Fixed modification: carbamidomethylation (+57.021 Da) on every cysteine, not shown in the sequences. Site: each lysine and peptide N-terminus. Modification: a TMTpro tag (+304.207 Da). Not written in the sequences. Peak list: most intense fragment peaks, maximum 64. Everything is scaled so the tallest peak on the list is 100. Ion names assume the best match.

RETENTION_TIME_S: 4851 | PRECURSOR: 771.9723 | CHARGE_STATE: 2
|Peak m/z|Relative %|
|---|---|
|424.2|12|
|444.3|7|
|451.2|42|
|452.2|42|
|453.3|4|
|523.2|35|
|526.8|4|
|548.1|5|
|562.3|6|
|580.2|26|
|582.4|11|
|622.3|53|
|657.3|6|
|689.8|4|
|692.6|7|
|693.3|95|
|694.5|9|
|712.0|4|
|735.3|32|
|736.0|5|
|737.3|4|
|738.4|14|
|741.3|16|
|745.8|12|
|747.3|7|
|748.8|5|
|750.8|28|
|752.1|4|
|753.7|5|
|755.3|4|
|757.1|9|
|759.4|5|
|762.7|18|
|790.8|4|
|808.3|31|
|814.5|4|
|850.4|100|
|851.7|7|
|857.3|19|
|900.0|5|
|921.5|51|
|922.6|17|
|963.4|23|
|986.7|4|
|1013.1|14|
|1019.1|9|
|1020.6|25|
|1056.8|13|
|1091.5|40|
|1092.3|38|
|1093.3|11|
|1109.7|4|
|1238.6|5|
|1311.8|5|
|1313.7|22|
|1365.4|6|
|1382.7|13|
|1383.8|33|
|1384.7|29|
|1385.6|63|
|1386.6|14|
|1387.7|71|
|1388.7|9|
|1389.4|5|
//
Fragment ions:
424.2 a1
451.2 y1
452.2 b1
453.3 b1 M+1
523.2 b2
562.3 y2-H2O
580.2 y2
622.3 b3
693.3 y3
694.5 y3 M+1
735.3 b4
762.7 precursor-H2O^2
808.3 y4
850.4 b5
921.5 y5
922.6 y5 M+1
963.4 b6
1020.6 y6
1091.5 y7
Interpretation: FAVLDLEK, 0.99
Calculated mass: 1541.9314 Da | Matched intensity: 53% | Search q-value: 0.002 | Protein: Myomesin-3 (MYOM3, Q5VTT5) | Precursor neutral mass: 1541.930 Da

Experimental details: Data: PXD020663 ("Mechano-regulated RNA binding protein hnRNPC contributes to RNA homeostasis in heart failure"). Species of origin: Homo sapiens. The sample was digested using trypsin. Recorded with CID fragmentation (instrument: Orbitrap Fusion Lumos). Fragment masses are of low resolution, good to about 0.5 m/z.